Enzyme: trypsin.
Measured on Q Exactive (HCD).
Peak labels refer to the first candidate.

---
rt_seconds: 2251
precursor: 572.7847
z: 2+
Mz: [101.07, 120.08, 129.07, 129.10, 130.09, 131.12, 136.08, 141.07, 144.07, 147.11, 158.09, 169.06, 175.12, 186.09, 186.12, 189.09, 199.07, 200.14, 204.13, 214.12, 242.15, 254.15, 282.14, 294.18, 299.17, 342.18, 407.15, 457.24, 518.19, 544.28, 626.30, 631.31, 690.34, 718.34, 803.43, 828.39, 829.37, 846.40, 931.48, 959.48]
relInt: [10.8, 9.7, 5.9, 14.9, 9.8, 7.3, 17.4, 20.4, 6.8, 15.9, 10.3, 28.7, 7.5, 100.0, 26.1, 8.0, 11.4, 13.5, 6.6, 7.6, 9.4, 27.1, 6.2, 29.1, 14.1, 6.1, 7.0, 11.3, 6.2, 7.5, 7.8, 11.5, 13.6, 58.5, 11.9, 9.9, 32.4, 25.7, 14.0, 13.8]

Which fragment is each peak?
immonium Q	101.07
immonium F	120.08
y(1)-H2O	129.10
y(1)-NH3	130.09
immonium Y	136.08
y(1)	147.11
a(2)	158.09
b(2)-NH3	169.06
b(2)	186.09
internal IQ	242.15
b(3)-NH3	282.14
y(2)	294.18
b(3)	299.17
y(3)	457.24
y(4)	544.28
y(5)	631.31
y(6)	718.34
y(7)-H2O	828.39
y(7)-NH3	829.37
y(7)	846.40
y(8)	959.48

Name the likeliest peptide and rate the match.
ANIQSSSYFK (confidence 99%)

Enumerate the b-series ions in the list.
b2 and b3.